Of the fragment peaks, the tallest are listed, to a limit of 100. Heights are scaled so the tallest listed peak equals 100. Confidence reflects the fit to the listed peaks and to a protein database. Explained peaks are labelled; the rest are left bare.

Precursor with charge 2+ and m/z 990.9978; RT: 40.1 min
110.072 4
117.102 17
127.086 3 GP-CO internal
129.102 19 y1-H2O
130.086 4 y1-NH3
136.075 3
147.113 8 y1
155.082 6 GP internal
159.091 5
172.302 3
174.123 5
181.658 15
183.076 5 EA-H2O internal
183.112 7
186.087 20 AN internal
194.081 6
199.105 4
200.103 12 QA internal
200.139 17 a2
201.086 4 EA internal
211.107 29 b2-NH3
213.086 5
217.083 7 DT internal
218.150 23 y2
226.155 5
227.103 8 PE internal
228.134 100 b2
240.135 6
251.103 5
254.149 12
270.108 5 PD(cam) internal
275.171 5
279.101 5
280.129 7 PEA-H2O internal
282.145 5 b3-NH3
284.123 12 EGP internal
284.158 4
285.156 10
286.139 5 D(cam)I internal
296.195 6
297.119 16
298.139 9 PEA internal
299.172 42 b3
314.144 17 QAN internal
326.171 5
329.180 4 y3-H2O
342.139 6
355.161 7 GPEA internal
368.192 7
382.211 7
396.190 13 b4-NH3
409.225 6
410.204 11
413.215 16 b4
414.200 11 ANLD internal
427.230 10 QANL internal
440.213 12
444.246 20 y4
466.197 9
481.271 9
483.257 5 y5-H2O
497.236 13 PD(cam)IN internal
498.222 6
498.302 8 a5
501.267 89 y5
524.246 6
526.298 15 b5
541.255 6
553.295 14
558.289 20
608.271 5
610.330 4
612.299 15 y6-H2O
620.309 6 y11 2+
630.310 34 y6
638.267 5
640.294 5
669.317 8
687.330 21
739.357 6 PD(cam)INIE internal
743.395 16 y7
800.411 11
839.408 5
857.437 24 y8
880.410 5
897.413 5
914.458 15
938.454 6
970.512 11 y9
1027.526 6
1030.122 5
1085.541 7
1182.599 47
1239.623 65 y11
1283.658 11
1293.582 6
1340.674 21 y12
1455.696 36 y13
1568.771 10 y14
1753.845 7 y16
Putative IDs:
  VQANLDTPD(cam)INIEGPEAK: possible
  VQANLD(cam)TPDINIEGPEAK: unlikely
  VQANLDTPDINIE(cam)GPEAK: unlikely
The site of the modification is ambiguous.

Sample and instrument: The biological material was derived from Mus musculus. Recorded for this sample: material: keratinocytes; genotype: Cre-inducible TurboID-MAP3K1 transgenic. The protein sample was treated with trypsin for digestion. MS2 spectra: HCD, acquired on Orbitrap Eclipse.